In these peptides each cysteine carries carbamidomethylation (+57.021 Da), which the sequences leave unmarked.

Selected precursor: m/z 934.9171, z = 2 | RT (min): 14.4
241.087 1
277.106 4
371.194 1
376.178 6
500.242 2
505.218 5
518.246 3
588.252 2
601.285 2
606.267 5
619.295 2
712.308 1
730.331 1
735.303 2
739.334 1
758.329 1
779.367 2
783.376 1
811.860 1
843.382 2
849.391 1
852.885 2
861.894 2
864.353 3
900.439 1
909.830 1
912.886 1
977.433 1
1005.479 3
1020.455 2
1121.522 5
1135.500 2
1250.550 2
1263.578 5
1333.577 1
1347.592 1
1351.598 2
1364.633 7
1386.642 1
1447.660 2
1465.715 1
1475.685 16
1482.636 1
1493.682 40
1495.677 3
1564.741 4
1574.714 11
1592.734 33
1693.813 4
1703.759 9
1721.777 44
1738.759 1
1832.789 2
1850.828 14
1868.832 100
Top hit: STTVETETREETEVEE (prob. 0.99)
PTMs: none
Formula: C74H121N19O37
Mass error: +1.4 ppm
Bond coverage: 11 of 15
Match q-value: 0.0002
Observed mass: 1867.820 Da
Order taken from the database: S1-E5
Assigned peaks:
241.087 1 ?
277.106 4 y2
371.194 1 b4-H2O
376.178 6 y3
500.242 2 b5-H2O
505.218 5 y4
518.246 3 b5
588.252 2 y5-H2O
601.285 2 b6-H2O
606.267 5 y5
619.295 2 b6
712.308 1 ?
730.331 1 b7-H2O
735.303 2 y6
739.334 1 ?
758.329 1 ?
779.367 2 ?
783.376 1 ?
811.860 1 ?
843.382 2 ?
849.391 1 b8
852.885 2 b15-NH3++
861.894 2 ?
864.353 3 y7
900.439 1 ?
909.830 1 ?
912.886 1 ?
977.433 1 ?
1005.479 3 b9
1020.455 2 y8
1121.522 5 y9
1135.500 2 ?
1250.550 2 y10
1263.578 5 b11
1333.577 1 y11-H2O
1347.592 1 b12-NH3
1351.598 2 y11
1364.633 7 b12
1386.642 1 ?
1447.660 2 ?
1465.715 1 ?
1475.685 16 b13-H2O
1482.636 1 ?
1493.682 40 b13
1495.677 3 ?
1564.741 4 a14
1574.714 11 b14-H2O
1592.734 33 b14
1693.813 4 ?
1703.759 9 b15-H2O
1721.777 44 b15
1738.759 1 ?
1832.789 2 ?
1850.828 14 ?
1868.832 100 prec

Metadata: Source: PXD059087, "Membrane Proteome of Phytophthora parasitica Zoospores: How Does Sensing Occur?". Sample from Phytophthora nicotianae. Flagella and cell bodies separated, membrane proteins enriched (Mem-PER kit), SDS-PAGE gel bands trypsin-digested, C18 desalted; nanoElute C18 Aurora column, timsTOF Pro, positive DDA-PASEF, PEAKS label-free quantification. Experimental condition: material: zoospore flagella membrane fraction; time: zoospore stage; medium: V8 liquid medium, then 2% water agar for 7 days, zoospores released in water; extract: membrane-enriched (Mem-PER), SDS-PAGE gel band in-gel tryptic digest. Proteins were proteolysed with trypsin. Measured on timsTOF Pro.